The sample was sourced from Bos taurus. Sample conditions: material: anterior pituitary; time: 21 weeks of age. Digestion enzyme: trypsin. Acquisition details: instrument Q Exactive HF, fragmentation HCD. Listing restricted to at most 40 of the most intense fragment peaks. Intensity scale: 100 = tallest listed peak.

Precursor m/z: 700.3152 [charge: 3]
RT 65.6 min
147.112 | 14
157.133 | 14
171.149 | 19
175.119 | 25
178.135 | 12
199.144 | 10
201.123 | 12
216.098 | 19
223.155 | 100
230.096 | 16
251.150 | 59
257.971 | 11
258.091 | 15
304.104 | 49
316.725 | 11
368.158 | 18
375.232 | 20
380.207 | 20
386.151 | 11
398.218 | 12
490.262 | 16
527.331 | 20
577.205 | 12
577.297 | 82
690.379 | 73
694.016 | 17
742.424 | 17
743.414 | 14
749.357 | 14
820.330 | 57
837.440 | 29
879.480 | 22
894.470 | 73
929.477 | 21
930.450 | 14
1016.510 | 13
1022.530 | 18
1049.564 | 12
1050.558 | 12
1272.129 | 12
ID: KFDGPC(cam)DPC(cam)QGFLSDLSR
Estimated confidence: confident, 99%
Theoretical neutral mass: 2097.9248 Da
Error: -0.5 ppm
Share of listed intensity explained: 46%
Cleavages seen: 9 of 17
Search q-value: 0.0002
Protein: Agrin (AGRN, A0A3Q1LTY7)
Protein positions: 314-331
Residues whose order the peaks leave open: K1-D7, P8-C9, L16-S17
Identified fragments: 175.119 -> y1 | 201.123 -> internal LS | 216.098 -> b4-NH3²⁺ | 230.096 -> internal PC(cam)-CO | 258.091 -> internal PC(cam) | 375.232 -> y3 | 386.151 -> internal PC(cam)Q | 490.262 -> y4 | 577.297 -> y5 | 690.379 -> y6 | 820.330 -> b7 | 837.440 -> y7 | 894.470 -> y8 | 1022.530 -> y9
Further peaks fit a co-eluting peptide: HIFYGMIADGIHTNPAALR (3+), giving 251.150 -> b2 | 398.218 -> b3 | 527.331 -> y5 | 742.424 -> y7 | 879.480 -> y8